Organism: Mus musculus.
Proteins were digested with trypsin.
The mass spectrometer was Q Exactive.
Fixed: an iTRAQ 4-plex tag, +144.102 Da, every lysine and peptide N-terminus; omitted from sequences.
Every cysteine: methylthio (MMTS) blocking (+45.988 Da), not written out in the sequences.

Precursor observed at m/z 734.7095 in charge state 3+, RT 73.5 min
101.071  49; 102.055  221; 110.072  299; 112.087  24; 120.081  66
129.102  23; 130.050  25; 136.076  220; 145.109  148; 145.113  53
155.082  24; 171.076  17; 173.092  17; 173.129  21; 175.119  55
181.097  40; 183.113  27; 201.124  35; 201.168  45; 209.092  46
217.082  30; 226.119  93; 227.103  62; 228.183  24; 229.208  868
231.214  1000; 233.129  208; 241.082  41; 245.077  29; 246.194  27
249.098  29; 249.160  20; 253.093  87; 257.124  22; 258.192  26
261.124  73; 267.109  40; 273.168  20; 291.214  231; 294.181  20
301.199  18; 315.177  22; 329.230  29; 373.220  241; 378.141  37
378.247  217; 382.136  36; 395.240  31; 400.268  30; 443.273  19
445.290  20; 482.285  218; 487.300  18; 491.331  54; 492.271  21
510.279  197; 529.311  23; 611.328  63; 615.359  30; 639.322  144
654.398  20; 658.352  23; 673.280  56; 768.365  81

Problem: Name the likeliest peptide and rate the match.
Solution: LDHEEEPQLSEPYLSK (99%)

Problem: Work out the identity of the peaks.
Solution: 291.21: y1, 378.25: y2, 491.33: y3, 654.40: y4, 258.19: b1, 373.22: b2, 510.28: b3, 639.32: b4, 768.37: b5, 492.27: b3-H2O, 482.29: a3, 611.33: a4, 382.14: int. DHE, 101.07: immonium Q, 102.06: immonium E, 110.07: immonium H, 136.08: immonium Y, 145.11: intact tag

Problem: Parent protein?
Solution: Ganglioside-induced differentiation-associated protein 1-like 1 (Gdap1l1, Q8VE33), residues 198 to 213.

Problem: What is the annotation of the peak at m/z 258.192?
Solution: The peak at m/z 258.192 is the ion b1, which here means the first residue (L), charge 1+.

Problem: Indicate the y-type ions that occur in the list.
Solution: y1, y2, y3 and y4.

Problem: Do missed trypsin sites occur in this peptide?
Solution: Missed cleavages: none.